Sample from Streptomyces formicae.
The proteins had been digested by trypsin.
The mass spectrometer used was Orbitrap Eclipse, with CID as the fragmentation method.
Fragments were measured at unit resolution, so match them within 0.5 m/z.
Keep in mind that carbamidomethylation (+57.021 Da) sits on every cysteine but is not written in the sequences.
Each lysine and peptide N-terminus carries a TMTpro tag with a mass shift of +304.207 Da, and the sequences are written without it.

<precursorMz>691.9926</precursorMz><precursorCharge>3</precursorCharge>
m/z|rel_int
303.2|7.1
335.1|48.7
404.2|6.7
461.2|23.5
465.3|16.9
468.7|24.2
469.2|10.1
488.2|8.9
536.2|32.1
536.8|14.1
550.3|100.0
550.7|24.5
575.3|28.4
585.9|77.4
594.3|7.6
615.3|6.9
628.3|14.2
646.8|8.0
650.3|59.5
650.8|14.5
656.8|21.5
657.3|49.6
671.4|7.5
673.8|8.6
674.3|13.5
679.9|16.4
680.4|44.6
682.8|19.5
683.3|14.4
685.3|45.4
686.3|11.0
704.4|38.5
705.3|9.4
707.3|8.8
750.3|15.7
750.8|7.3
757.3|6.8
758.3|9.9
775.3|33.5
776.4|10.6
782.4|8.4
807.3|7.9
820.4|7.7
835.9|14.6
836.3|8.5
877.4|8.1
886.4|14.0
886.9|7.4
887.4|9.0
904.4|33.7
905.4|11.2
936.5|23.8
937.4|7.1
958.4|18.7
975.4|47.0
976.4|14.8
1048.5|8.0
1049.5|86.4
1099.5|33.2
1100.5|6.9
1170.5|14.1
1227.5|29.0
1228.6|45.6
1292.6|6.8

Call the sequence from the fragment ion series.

In neutral form, the 3+ precursor at m/z 691.9926 has a mass of 2072.956 Da.

Here is the y series, read from the C-terminus and starting from water plus a proton (19.018):
y2 303.2: +284.2 = a mass that would fit F + H, or H + M(+15.99), or Q + R
y3 404.2: +101.0 = T
y4 461.2: +57.0 = G
y5 575.3: +114.1 = N
y6 704.4: +129.1 = E
y7 775.3: +70.9 = A
y8 904.4: +129.1 = E
y9 975.4: +71.0 = A
y ion 1292.6: +317.2 = a mass that would fit M + W
Between the last y ion and the whole peptide (MH+): 781.4 = an open gap

b ladder (N-terminus first), start = proton (1.007):
b1 465.3: +464.3 = C(+57.02) with the terminal +304.21
b2 628.3: +163.0 = Y
b3 685.3: +57.0 = G
b4 782.4: +97.1 = P
b6 936.5: +154.1 = a mass that would fit G + P
b7 1099.5: +163.0 = Y
b8 1170.5: +71.0 = A

That gives CYGP<gap 154.1>YAEAENGT<gap 284.2>; these steps do not settle the rest.

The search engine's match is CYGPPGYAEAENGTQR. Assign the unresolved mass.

154.1 = PG (calculated 154.074)
284.2 = QR (calculated 284.160)
The peptide's calculated mass is 2072.955 Da.

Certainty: secure
Fragment matches:
303.2 → y2+
404.2 → y3+
461.2 → y4+
465.3 → b1+
468.7 → b6++
488.2 → y9++
550.3 → b7++
575.3 → y5+
585.9 → b8++
628.3 → b2+
646.8 → y12++
650.3 → b9++
657.3 → a3+
685.3 → b3+
686.3 → b3+ M+1
704.4 → y6+
705.3 → y6+ M+1
750.3 → b11++
757.3 → y7-H2O+
758.3 → y7-NH3+
775.3 → y7+
776.4 → y7+ M+1
782.4 → b4+
807.3 → b12++
835.9 → b13++
877.4 → b14-H2O++
886.9 → b14++
904.4 → y8+
905.4 → y8+ M+1
936.5 → b6+
937.4 → b6+ M+1
958.4 → y9-NH3+
975.4 → y9+
976.4 → y9+ M+1
1099.5 → b7+
1100.5 → b7+ M+1
1170.5 → b8+
1292.6 → y12+